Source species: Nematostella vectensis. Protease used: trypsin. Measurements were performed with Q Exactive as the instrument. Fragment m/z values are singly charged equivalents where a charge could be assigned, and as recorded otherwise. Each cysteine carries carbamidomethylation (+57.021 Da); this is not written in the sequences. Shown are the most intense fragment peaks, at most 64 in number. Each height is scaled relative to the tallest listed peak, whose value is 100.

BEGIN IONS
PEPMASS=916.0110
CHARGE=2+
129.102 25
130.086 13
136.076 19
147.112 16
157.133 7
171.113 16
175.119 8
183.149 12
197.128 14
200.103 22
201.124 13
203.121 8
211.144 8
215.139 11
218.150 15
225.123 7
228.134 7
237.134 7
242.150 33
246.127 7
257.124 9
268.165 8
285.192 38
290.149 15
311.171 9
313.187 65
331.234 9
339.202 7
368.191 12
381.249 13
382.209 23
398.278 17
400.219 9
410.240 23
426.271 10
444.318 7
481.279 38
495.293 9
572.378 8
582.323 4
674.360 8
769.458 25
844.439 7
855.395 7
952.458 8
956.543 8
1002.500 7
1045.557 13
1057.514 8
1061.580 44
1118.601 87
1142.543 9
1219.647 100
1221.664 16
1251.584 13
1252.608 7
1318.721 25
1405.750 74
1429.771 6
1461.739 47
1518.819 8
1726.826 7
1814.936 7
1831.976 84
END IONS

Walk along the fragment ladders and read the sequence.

For the precursor at m/z 916.0110 in charge state 2+, the neutral mass is 1830.007 Da.

Take water plus a proton (19.018) as the start and read the y series from the C-terminus:
y1 147.112: +128.094 = K
y2 218.150: +71.038 = A
y3 331.234: +113.084 = L/I
y4 444.318: +113.084 = L/I
y5 572.378: +128.060 = Q
y? 1061.580: +489.202 = unidentified residues
y? 1118.601: +57.021 = G
y? 1219.647: +101.046 = T
y? 1318.721: +99.074 = V
y? 1405.750: +87.029 = S
Gap between the last y ion and the whole peptide (MH+): 425.26 = unidentified residues

With a proton (1.007) as the starting point, the b ladder from the N-terminus reads:
b2 171.113: +170.106 = a gap (could be A + V, or G + L/I, in either order)
b3 242.150: +71.037 = A
b4 313.187: +71.037 = A
b5 426.271: +113.084 = L/I

These steps get as far as [170.106]AALSVTG[489.202]QLLAK, leaving the gaps open. I and L are not distinguished.

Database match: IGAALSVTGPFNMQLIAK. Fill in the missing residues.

170.106: IG, 170.106 by calculation
489.202: PFNM, 489.205 by calculation
The peptide's calculated mass is 1830.007 Da.

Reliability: 99%
Peaks accounted for:
* 147.112 = y1 +K
* 218.150 = y2 +A
* 331.234 = y3 +I
* 444.318 = y4 +L
* 572.378 = y5 +Q
* 1061.580 = y9
* 1118.601 = y10 +G
* 1219.647 = y11 +T
* 1318.721 = y12 +V
* 1405.750 = y13 +S
* 171.113 = b2 +IG
* 242.150 = b3 +A
* 313.187 = b4 +A
* 426.271 = b5 +L
* 129.102 = y1-H2O
* 130.086 = y1-NH3
* 201.124 = y2-NH3
* 495.293 = b6-H2O
* 285.192 = a4
* 398.278 = a5
* 200.103 = int(GAA)